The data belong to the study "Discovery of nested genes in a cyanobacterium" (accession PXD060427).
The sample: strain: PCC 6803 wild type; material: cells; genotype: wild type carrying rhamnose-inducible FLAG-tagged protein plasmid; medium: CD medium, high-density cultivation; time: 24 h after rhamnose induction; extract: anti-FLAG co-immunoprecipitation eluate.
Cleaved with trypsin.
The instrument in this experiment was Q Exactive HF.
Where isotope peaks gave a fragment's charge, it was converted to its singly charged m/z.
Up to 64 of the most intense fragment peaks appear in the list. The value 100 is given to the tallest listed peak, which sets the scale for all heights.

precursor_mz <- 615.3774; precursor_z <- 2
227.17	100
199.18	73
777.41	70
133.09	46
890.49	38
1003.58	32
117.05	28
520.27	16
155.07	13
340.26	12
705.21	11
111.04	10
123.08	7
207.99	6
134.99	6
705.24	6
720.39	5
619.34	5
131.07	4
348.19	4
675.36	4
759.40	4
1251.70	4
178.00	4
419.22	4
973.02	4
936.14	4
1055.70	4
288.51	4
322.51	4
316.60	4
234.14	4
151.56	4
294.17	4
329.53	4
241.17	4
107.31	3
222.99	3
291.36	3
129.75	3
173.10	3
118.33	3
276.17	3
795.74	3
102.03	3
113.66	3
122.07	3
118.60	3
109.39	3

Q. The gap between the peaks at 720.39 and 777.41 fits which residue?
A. The gap comes to 57.02. The residue that fits is glycine (G), residue mass 57.02.

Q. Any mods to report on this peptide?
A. Negative.

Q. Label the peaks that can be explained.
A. 234.14 y2, 348.19 y3, 419.22 y4, 520.27 y5, 619.34 y6, 720.39 y7, 777.41 y8, 890.49 y9, 1003.58 y10, 227.17 b2, 340.26 b3, 759.40 y8-H2O, 199.18 a2

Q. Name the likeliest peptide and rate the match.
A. LIILGTVTANSK - 99%

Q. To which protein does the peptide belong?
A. Light-dependent protochlorophyllide reductase (por, Q59987), residues 140 to 151.